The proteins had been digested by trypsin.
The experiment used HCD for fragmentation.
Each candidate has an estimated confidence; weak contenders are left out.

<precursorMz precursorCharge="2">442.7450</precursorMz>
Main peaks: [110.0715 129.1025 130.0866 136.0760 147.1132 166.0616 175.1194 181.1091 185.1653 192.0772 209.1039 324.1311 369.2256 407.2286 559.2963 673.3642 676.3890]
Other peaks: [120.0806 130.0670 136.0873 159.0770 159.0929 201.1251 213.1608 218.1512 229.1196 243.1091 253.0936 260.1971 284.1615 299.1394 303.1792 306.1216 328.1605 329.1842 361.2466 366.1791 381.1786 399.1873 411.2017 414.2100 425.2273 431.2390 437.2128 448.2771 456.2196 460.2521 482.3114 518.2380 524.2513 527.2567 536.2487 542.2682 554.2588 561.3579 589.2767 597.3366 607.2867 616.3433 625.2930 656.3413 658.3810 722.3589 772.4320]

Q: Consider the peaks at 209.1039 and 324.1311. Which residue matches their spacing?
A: Observed 115.0272, residue mass 115.0269, matched to aspartate (D).

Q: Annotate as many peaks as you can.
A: [(209.10, "b2"), (147.11, "y1"), (129.10, "y1-H2O"), (110.07, "imm. H"), (130.09, "y1-NH3"), (407.23, "y7^2"), (676.39, "y6"), (181.11, "a2"), (324.13, "b3"), (260.20, "y2"), (437.21, "b4"), (561.36, "y5"), (448.28, "y4"), (607.29, "b6-H2O"), (361.25, "y3"), (524.25, "b5"), (625.29, "b6"), (658.38, "y6-H2O"), (306.12, "b3-H2O"), (366.18, "internal-HDL")]

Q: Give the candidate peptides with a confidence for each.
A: AHDLSTLK (0.99)

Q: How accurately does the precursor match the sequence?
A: That is an error of -1.0 ppm, since the calculated m/z is 442.7454.

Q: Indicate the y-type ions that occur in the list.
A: y1, y2, y3, y4, y5, y6 and y7.

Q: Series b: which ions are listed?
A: b2, b3, b4, b5 and b6.

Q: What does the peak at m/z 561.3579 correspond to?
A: For m/z 561.3579, the assignment is y5: the last 5 residues (LSTLK), charge 1+.